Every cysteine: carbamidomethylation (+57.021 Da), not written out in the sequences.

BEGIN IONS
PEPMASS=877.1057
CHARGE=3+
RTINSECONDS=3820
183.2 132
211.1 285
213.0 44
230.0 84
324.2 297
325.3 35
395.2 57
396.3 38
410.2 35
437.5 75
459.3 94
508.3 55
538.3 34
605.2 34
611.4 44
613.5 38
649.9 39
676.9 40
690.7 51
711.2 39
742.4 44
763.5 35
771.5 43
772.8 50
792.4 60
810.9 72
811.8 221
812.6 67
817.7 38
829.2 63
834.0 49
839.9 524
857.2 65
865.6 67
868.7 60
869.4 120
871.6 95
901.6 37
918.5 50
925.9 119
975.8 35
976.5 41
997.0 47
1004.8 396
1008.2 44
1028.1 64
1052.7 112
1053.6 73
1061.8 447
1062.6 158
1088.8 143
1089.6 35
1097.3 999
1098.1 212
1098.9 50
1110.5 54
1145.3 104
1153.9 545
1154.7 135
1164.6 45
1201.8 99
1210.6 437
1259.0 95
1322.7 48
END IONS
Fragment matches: 459.3: y3 +RQR, 230.0: y3++, 538.3: y9++, 811.8: y14++, 925.9: y16++ +ID, 1004.8: y18++ +GT, 1061.8: y19++ +N, 1097.3: y20++ +A, 1153.9: y21++ +I, 1259.0: y23++ +PL, 211.1: b2 +IP, 324.2: b3 +L, 508.3: b5 +IA, 742.4: y6-NH3, 1052.7: y19-H2O++, 183.2: a2, 865.6: a9
Possible identities:
  IPLIANGTIDLECGSTTNNADRQR (very strong, 99%)
Monoisotopic mass: 2628.2926 Da | Matched intensity: 51% | Backbone bonds with an ion: 10 of 23 | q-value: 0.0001 | Order taken from the database: G7-T8, I9-D10, L11-S15, T16-D21, R22-R24

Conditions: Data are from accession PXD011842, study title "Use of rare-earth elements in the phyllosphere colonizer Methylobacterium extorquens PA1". Source species: Methylorubrum extorquens PA1. The digesting enzyme was trypsin. MS2 spectra: HCD, acquired on Orbitrap Fusion. Expect fragment mass errors of up to 0.5 m/z.